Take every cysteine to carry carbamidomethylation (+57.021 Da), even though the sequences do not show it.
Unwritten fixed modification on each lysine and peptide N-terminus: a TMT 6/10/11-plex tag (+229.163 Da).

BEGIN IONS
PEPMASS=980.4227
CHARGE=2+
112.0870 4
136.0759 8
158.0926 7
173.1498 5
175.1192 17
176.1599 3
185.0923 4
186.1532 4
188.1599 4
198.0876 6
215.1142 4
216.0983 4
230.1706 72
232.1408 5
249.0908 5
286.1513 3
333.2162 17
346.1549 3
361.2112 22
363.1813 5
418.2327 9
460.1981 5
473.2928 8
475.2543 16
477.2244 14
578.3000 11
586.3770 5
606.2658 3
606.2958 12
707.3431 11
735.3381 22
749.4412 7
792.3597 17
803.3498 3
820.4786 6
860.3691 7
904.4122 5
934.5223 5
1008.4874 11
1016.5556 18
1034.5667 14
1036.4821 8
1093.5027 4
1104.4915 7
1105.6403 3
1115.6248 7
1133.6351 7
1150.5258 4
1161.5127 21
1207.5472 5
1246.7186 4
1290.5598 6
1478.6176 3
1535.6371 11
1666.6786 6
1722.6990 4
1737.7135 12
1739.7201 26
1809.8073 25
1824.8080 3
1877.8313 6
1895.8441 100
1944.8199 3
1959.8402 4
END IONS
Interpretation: MGGMEGPFGGGM[Oxidation]ENMGR
Assignment confidence: 99%
Modified residues: oxidation on M12; Molecular formula: C76[13C]4H127N22[15N]O26S4; Calculated mass: 1958.8310 Da; Precursor error: -0.1 ppm; Bond coverage: 15 of 16; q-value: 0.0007; Source protein: Heterogeneous nuclear ribonucleoprotein M (HNRNPM, P52272); Protein positions: 346-362; Taxon: Homo sapiens; Measured neutral mass: 1958.831 Da; Residues whose order the peaks leave open: P7-F8
Ions assigned:
mz,ion
112.09,imm(R-NH3)
158.09,y1-NH3
175.12,y1
215.11,y2-NH3
230.17,cleaved tag
232.14,y2
333.22,a1
346.15,y3-NH3
361.21,b1
363.18,y3
418.23,b2
460.20,y4-NH3
475.25,b3
477.22,y4
578.30,a4
606.27,y5
606.30,b4
707.34,a5
735.34,b5
792.36,b6
803.35,y8-CH4SO
860.37,y9-CH4SO
1008.49,a8
1036.48,b8
1093.50,b9
1104.49,y11-CH4SO
1150.53,b10
1161.51,y12-CH4SO
1207.55,b11
1290.56,y13-CH4SO
1478.62,y15-CH4SO
1535.64,y16-CH4SO
1959.84,precursor

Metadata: The sample was obtained from Homo sapiens. Enzymatic digestion was performed using trypsin. MS instrument: Q Exactive HF-X. Peaks come from MaxQuant's processed lists, in which most multiply charged fragments are given as 1+.